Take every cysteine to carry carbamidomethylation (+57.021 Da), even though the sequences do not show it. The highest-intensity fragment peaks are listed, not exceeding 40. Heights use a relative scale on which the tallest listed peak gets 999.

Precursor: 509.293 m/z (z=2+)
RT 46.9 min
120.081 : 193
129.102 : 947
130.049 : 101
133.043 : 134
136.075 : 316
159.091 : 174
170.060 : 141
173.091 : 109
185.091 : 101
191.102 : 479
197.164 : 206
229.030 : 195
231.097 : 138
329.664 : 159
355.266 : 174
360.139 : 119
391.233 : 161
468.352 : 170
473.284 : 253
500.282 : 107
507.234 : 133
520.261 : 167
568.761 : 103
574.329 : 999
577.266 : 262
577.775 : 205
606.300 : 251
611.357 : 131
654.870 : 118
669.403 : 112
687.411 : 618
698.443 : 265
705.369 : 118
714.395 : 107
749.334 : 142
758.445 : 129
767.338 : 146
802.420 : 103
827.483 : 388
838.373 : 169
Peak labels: y2 +TA = 191.102, b3 +KLI = 355.266, b4 +I = 468.352, b6 +TE = 698.443, b7 +E = 827.483, y2-18 = 173.091, precursor-18^2 = 500.282
Peptide matches:
1. KLIITEETA (99%)
Modifications: none; Formula: C45H80N10O16; Theoretical neutral mass: 1016.5754 Da; Explained intensity: 19%; Bond coverage: 4 of 8; Source protein: Phenylalanine--tRNA ligase beta subunit (FARSB, Q9NSD9); Measured neutral mass: 1016.571 Da; Stretches of unproven order: K1-I3, T5-E6, T8-A9
Likely interfering peptide: KYVECSALTQRGL, charge 3, m/z 508.93; its peaks: b3 = 391.233, y4 = 473.284, y5 = 574.329, y6 = 687.411, y7 = 758.445, b6 = 767.338, b7 = 838.373

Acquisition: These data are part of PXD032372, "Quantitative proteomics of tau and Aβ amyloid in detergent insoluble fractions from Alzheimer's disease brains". The sample was obtained from Homo sapiens. Sample details: material: frontal cortex; clinical group: Alzheimer's disease. Digestion enzyme: Lys-N. MS instrument: Orbitrap Eclipse | fragmentation: HCD.